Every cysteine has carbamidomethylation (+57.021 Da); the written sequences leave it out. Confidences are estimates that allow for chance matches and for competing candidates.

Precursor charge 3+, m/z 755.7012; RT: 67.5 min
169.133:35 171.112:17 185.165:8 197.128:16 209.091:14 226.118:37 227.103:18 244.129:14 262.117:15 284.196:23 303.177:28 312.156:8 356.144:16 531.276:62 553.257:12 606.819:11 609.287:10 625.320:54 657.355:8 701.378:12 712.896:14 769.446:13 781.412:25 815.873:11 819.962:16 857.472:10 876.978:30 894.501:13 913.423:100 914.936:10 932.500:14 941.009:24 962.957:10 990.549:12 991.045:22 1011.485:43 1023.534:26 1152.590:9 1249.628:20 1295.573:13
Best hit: DKPVPVDVNDFCGVAVPGTEK and a sodium ion in place of a proton (+21.982 Da), position not fixed by the fragments
Conf.: about even, 40%
Close rivals: n/a
Labelled peaks:
169.133 35 ?
171.112 17 ?
185.165 8 ?
197.128 16 ?
209.091 14 ?
226.118 37 b(2)-H2O
227.103 18 b(2)-NH3
244.129 14 b(2)
262.117 15 ?
284.196 23 ?
303.177 28 ?
312.156 8 int(PVD)
356.144 16 ?
531.276 62 y(5)
553.257 12 ?
606.819 11 ?
609.287 10 ?
625.320 54 ?
657.355 8 ?
701.378 12 y(7)
712.896 14 ?
769.446 13 ?
781.412 25 ?
815.873 11 ?
819.962 16 ?
857.472 10 y(9)
876.978 30 ?
894.501 13 ?
913.423 100 y(17)++
914.936 10 ?
932.500 14 ?
941.009 24 ?
962.957 10 y(18)++
990.549 12 ?
991.045 22 ?
1011.485 43 y(19)++
1023.534 26 ?
1152.590 9 ?
1249.628 20 ?
1295.573 13 ?

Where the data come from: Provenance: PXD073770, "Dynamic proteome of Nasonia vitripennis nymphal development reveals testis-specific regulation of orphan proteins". The sample derives from Nasonia vitripennis. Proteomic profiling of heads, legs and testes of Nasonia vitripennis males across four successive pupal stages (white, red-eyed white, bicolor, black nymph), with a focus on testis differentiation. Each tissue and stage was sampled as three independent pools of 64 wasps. Protein cleavage by trypsin. Analysis was carried out on Q Exactive HF.